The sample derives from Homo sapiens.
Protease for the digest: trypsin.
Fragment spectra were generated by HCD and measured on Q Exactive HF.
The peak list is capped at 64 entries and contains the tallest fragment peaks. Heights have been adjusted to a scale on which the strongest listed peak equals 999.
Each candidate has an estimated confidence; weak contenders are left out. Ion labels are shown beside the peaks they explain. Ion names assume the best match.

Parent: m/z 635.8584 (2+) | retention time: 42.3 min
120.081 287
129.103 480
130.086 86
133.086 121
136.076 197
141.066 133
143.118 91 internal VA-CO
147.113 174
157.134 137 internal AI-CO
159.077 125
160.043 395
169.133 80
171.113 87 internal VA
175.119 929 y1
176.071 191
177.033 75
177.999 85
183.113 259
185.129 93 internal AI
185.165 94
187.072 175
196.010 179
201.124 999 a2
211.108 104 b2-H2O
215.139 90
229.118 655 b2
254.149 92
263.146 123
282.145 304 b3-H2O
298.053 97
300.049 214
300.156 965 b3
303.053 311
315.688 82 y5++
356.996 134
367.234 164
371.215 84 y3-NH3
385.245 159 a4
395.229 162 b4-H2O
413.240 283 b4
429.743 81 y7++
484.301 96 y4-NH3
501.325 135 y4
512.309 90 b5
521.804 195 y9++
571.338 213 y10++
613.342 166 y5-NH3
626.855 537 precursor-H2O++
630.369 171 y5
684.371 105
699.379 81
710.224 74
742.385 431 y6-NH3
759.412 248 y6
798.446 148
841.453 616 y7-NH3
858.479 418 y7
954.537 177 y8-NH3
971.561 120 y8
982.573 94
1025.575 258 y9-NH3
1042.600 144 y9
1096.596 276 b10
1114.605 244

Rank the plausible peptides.
EVAIVEELGRR (0.99)

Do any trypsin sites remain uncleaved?
Yes; the enzyme missed 1, after R10.